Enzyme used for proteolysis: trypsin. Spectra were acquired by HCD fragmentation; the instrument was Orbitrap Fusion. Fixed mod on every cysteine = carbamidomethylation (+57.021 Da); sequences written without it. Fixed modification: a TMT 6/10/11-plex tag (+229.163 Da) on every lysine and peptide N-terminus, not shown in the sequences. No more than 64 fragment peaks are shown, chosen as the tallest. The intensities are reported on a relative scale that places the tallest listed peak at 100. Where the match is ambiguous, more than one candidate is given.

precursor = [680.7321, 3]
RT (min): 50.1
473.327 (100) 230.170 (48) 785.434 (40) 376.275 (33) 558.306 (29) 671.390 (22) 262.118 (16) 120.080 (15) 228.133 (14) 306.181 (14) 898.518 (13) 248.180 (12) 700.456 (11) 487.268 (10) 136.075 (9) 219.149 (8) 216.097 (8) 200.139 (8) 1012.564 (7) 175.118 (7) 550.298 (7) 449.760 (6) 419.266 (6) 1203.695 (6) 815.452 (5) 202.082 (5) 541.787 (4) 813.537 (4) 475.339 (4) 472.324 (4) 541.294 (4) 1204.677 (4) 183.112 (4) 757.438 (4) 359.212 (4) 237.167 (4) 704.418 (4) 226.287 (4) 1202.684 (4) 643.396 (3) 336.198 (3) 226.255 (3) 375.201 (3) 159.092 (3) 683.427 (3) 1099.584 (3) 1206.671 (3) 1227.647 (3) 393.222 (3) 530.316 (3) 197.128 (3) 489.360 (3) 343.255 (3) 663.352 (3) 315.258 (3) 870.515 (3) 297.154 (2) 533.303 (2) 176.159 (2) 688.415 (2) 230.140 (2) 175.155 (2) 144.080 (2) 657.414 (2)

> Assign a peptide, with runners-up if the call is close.
EQALNLNSQLNIPK (99%)

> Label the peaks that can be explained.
{"376.275": "y1 +K", "473.327": "y2 +P", "237.167": "y2^2+", "700.456": "y4 +NI", "813.537": "y5 +L", "359.212": "b1 +E", "487.268": "b2 +Q", "558.306": "b3 +A", "671.390": "b4 +L", "785.434": "b5 +N", "898.518": "b6 +L", "1012.564": "b7 +N", "1099.584": "b8 +S", "1227.647": "b9 +Q", "683.427": "y4-NH3", "530.316": "a3", "643.396": "a4", "757.438": "a5", "200.139": "int(LN-CO)", "202.082": "int(NS)", "216.097": "int(SQ)", "228.133": "int(LN)", "230.170": "cleaved tag"}

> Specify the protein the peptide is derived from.
Protein PTHB1 (BBS9, Q3SYG4), residues 790 to 803.

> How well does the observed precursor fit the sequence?
The deviation from the calculated m/z of 680.7333 is -1.8 ppm.

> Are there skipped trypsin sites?
Zero missed sites.